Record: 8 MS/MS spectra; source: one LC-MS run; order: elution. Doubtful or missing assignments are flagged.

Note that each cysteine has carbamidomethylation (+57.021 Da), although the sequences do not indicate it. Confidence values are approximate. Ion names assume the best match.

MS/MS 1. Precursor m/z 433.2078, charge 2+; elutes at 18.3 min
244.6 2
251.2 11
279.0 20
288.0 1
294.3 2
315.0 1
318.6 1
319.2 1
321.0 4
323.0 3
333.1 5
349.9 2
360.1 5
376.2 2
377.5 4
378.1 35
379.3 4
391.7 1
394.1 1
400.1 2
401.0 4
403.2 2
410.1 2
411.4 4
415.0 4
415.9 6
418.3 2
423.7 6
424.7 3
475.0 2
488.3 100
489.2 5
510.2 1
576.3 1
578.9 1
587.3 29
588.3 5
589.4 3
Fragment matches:
488.3  y4
587.3  y5 +V
279.0  b2 +DY
378.1  b3 +V
360.1  b3-18
251.2  a2
379.3  b3+i
489.2  y4+i
588.3  y5+i
First choice: DYVPSER (confidence 0.70); or something else (confidence 0.30)

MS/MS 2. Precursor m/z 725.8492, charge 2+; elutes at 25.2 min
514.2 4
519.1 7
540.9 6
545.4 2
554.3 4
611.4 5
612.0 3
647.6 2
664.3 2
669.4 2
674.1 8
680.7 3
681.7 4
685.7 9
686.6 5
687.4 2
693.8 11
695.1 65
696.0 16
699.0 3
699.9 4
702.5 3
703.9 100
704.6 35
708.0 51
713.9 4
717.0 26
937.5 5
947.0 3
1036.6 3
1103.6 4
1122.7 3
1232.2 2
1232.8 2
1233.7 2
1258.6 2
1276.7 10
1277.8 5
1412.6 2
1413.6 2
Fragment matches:
1276.7  b12
1258.6  b12-18
717.0  precursor-18^2
First choice: (+42.01)-MSESEKIDVSGAR (confidence 0.45); or something else (confidence 0.55)

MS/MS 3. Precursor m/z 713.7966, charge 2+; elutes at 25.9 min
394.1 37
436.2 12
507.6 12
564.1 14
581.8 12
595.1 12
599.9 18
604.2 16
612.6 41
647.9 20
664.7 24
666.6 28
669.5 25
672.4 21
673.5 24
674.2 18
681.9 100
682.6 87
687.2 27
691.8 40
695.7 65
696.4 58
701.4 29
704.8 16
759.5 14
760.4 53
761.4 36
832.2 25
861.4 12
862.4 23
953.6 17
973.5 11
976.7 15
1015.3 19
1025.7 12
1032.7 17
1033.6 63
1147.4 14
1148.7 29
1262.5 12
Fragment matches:
394.1  y3 +PDY
595.1  y5 +SN
604.2  b5
832.2  b7 +DL
1033.6  b9 +SN
1015.3  b9-18
704.8  precursor-18^2
First choice: LSENCDLSNPDY (confidence 0.50); or something else (confidence 0.50)

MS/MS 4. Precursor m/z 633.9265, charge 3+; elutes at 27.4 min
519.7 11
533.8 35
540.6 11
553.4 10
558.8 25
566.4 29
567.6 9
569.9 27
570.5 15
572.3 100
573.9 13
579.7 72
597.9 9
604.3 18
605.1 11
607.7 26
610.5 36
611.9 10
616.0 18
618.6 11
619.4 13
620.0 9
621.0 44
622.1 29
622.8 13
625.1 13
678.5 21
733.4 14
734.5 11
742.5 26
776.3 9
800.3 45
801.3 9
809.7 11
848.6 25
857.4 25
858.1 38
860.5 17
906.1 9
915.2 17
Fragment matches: nothing assigned
First choice: unknown

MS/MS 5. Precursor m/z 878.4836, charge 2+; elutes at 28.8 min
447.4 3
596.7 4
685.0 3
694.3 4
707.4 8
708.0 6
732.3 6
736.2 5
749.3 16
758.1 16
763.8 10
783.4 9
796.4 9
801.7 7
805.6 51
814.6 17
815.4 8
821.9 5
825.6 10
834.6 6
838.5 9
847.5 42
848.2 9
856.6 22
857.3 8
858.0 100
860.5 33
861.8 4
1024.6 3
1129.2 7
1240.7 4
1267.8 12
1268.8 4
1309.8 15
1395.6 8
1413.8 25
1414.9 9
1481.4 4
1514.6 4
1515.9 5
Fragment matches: nothing assigned
First choice: unknown

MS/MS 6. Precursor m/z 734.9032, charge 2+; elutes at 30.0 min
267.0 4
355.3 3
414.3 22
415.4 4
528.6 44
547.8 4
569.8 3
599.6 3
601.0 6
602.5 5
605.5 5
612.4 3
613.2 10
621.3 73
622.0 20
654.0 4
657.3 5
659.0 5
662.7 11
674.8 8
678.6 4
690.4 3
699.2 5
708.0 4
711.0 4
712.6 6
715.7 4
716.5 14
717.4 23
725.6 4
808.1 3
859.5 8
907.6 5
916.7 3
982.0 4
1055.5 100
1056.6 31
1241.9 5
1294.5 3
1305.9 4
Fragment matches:
859.5  y7
1055.5  y9 +PV
528.6  y9^2
1241.9  y10 +W
621.3  y10^2
414.3  b3 +NLW
1294.5  b11
712.6  y6-18
415.4  b3+i
1056.6  y9+i
First choice: NLWPVEEQKGIR (confidence 0.80); or something else (confidence 0.20)

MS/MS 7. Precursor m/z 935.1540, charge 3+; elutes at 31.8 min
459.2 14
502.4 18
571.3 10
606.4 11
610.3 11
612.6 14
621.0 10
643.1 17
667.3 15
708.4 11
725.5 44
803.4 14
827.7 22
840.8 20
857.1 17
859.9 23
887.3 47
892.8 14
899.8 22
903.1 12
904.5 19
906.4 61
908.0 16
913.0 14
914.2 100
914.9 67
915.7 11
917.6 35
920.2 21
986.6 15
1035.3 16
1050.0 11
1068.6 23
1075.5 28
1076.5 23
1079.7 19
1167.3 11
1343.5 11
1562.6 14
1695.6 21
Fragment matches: nothing assigned
First choice: unidentified

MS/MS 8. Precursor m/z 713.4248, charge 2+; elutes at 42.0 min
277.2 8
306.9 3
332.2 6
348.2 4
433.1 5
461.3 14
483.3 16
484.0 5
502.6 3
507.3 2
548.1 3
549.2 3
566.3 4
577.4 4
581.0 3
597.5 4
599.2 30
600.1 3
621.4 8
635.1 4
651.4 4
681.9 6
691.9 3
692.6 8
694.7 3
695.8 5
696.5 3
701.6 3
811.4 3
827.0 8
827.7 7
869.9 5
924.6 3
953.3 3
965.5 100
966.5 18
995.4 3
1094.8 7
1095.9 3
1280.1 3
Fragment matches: nothing assigned
First choice: no confident match

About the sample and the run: Sample source (organism): Trypanosoma brucei. Cell lysate passed over TbUMSBP2 affinity column; high-salt eluates separated by SDS-PAGE, bands excised and trypsin-digested; peptides analysed by LC-MS/MS on LTQ Orbitrap. Conditions of this sample: material: cell lysate; treatment: affinity pull-down with TbUMSBP2 bait; extract: high-salt eluate, SDS-PAGE gel band, tryptic digest. The sample was digested using trypsin. Acquisition: CID on LTQ Orbitrap. Fragments were measured at unit resolution, so match them within 0.5 m/z.